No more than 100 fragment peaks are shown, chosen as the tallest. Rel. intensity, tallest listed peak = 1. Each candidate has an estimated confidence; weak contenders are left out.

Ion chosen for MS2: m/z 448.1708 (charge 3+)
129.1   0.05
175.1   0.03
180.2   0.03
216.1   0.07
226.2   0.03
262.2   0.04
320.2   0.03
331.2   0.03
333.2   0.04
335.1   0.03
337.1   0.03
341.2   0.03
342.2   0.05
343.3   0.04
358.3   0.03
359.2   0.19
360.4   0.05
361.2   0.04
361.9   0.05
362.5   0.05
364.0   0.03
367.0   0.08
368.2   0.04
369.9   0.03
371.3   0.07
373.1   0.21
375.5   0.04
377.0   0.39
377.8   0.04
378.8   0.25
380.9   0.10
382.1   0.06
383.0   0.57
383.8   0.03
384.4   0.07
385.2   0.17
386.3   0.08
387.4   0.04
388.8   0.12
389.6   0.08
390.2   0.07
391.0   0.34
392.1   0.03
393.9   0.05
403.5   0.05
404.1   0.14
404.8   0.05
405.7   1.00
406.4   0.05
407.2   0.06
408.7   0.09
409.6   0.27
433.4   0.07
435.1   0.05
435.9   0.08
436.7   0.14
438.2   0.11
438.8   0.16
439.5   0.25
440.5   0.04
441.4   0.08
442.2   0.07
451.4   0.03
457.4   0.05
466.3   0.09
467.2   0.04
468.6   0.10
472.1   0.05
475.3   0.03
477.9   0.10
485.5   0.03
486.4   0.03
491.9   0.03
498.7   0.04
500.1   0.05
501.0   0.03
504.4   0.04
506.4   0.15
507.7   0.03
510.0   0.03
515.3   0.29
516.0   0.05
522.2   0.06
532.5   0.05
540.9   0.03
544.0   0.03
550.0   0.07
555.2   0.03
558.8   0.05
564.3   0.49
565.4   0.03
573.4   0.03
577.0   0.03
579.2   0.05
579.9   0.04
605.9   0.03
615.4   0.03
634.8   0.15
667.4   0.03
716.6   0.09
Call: KS(ph)TDADLAM(ox)S(ph)K
P(correct): 50%
Alternative assignments: KST(ph)DADLAM(ox)S(ph)K (confidence 25%); KS(ph)T(ph)DADLAM(ox)SK (confidence 15%)
Same sequence; the site is what is uncertain.
Species: Mus musculus
Matched peaks for the first candidate:
ion	m/z
y2-H3PO4+	216.1
y6++	380.9
b9-H3PO4++	466.3
b9-H2O++	506.4
b9++ or y9-H2O++	515.3

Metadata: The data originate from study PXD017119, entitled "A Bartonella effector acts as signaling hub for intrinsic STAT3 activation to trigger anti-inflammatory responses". Species of origin: Mus musculus. The sample: strain: JAWS II; extract: TiO2 phosphopeptide enrichment. The mass spectrometer used for acquisition was LTQ Orbitrap Elite. Fragment tolerance: 0.5 m/z.